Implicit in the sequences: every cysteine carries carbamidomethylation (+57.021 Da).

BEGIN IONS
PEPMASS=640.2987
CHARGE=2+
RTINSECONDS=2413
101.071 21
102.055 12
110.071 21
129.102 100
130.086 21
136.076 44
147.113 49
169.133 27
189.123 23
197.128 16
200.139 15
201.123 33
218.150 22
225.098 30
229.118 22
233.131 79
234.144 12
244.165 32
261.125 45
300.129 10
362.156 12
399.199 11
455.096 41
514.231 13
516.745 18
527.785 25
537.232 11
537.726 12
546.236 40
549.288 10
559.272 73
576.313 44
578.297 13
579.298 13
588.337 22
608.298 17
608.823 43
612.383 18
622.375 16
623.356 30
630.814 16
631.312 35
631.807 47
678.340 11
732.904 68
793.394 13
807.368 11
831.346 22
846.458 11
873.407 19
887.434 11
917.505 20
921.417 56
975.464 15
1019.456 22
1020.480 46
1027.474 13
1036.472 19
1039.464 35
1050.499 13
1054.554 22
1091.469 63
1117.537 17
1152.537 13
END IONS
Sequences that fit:
#1 M(+15.99)LNEDKQTDIG [0.60]
Precursor neutral mass: 1278.583 Da
Annotated peaks: 101.071 (Imm-Q) | 102.055 (Imm-E) | 189.123 (y2) | 197.128 (b2-CH4SO) | 233.131 (a2) | 261.125 (b2) | 537.232 (b9-H2O^2+) | 537.726 (b9-NH3^2+) | 546.236 (b9^2+) | 608.298 (parent-CH4SO^2+) | 1019.456 (y9) | 1027.474 (b9-CH4SO) | 1091.469 (b9)

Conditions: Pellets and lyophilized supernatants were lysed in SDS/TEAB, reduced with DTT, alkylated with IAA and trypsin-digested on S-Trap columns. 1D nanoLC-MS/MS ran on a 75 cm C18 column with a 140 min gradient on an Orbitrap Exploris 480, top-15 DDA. Peptides were produced with trypsin as the protease. Fragmentation: HCD; instrument: Orbitrap Exploris 480.